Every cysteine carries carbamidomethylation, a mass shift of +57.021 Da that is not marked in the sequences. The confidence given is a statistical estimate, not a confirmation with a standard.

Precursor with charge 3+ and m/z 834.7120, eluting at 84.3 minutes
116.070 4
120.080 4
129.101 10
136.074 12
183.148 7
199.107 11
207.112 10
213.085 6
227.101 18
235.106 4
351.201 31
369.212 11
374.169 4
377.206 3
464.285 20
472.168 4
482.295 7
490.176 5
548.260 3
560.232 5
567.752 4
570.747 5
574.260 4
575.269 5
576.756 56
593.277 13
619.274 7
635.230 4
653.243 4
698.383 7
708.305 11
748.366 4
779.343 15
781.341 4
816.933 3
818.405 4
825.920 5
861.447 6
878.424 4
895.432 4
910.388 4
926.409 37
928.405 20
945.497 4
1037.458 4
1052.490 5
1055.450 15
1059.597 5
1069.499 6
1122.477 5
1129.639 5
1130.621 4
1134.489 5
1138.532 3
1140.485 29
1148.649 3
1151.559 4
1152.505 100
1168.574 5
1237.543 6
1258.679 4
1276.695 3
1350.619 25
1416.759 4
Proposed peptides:
  ASDSEYKFPDPIPEFADSETEK (0.99)
Modifications: none
Matched intensity: 70%
Cleavages seen: 13 of 21
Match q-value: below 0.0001
Organism: Pisum sativum
Order not shown by the fragments: A1-E5, P9-D10, S18-E19, T20-K22
Peak annotations:
* 120.080 = Imm-F
* 129.101 = y1-H2O
* 136.074 = Imm-Y
* 199.107 = int PE-CO
* 213.085 = int PD
* 227.101 = int PE
* 374.169 = int PEF
* 377.206 = y3
* 472.168 = b5-H2O
* 490.176 = b5
* 560.232 = int PEFAD
* 567.752 = y10-H2O++
* 570.747 = b10++
* 575.269 = y5-H2O
* 576.756 = y10++
* 593.277 = y5
* 619.274 = b11++
* 635.230 = b6-H2O
* 653.243 = b6
* 708.305 = y6
* 779.343 = y7
* 781.341 = b7
* 910.388 = b8-H2O
* 926.409 = y8
* 928.405 = b8
* 1055.450 = y9
* 1122.477 = b10-H2O
* 1134.489 = y10-H2O
* 1140.485 = b10
* 1152.505 = y10
* 1237.543 = b11
* 1350.619 = b12

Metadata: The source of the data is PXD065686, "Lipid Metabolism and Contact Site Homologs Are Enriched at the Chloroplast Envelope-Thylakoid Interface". The biological source of the sample is Lathyrus oleraceus. The sample: material: chloroplast membrane fraction; extract: sucrose gradient membrane fraction, in-gel tryptic digest. Proteins were subjected to digestion with trypsin. The spectra were recorded on Orbitrap Eclipse.